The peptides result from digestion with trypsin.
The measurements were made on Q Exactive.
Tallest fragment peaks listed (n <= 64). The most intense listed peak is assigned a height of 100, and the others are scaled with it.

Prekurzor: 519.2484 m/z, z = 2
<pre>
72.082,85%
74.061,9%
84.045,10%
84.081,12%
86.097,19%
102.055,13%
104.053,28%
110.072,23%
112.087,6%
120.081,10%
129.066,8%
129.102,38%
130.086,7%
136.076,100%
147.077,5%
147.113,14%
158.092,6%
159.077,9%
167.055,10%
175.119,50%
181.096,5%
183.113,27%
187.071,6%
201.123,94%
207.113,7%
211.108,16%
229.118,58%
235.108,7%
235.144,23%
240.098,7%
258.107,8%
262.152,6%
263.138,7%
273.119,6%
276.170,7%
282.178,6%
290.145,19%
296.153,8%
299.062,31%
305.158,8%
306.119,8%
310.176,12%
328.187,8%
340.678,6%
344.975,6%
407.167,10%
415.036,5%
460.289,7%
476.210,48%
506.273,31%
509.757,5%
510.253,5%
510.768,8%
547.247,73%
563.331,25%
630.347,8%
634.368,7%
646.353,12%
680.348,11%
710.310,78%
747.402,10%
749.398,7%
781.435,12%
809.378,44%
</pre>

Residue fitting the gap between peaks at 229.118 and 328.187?
The two peaks differ by 99.069; this matches valine (V), residue mass 99.068.

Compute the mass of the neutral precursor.
1036.482 Da, found by subtracting 1.00728 from the m/z and multiplying the difference by 2.

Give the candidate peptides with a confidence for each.
EVVYAGEDR
Confidence: 99%

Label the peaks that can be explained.
72.08 Imm-V
84.05 Imm-E-H2O
102.06 a1
112.09 Imm-R-NH3
129.07 int AG
136.08 Imm-Y
158.09 y1-NH3
159.08 int GE-CO
175.12 y1
187.07 int GE
201.12 a2
207.11 int YA-CO
211.11 b2-H2O
229.12 b2
235.11 int YA
235.14 int VY-CO
240.10 int AGE-H2O
258.11 int AGE
263.14 int VY
273.12 y2-NH3
290.15 y2
310.18 b3-H2O
328.19 b3
476.21 y4
547.25 y5
710.31 y6
809.38 y7

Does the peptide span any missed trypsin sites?
There are none.